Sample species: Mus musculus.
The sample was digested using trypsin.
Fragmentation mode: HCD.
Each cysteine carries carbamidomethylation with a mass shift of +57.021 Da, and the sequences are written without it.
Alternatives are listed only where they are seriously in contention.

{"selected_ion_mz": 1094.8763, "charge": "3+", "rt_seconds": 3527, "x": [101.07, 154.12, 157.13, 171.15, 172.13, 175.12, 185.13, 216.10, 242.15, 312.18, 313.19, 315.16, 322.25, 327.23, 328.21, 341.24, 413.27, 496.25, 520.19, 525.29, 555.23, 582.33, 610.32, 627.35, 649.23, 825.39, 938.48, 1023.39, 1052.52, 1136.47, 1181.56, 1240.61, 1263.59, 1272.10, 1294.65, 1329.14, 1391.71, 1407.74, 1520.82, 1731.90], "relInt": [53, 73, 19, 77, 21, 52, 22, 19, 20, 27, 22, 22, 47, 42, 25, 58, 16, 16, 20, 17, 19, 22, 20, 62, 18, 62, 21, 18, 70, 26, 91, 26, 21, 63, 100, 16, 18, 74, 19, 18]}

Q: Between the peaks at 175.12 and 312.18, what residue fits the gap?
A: The observed gap, 137.06, agrees with the residue mass of histidine (H), 137.06.

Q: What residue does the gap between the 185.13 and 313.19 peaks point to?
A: The difference is 128.06, which corresponds to glutamine (Q), residue mass 128.06.

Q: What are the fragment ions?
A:
1294.65 y11
1181.56 y10
1407.74 y12
1052.52 y9
1272.10 y21++
825.39 y7
627.35 b6
101.07 imm. Q
175.12 y1
312.18 y2
313.19 b3
185.13 b2
315.16 internal SNI
1263.59 y21-NH3++
938.48 y8
520.19 internal PFCD
610.32 b6-NH3
242.15 internal LQ
1520.82 y13
157.13 a2
216.10 internal QS
1731.90 y15-CH4SO
649.23 internal PFCDE
525.29 y4
496.25 b5-H2O

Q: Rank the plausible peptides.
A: {"ALQSNILPFCDEVM(+15.99)QLLLENLGNENVHR": 0.99}

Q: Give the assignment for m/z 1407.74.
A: m/z 1407.74 is due to y12, that is, the last 12 residues (LLENLGNENVHR), charge 1+.

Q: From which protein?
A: Importin subunit beta-1 (Kpnb1, P70168), residues 680 to 707.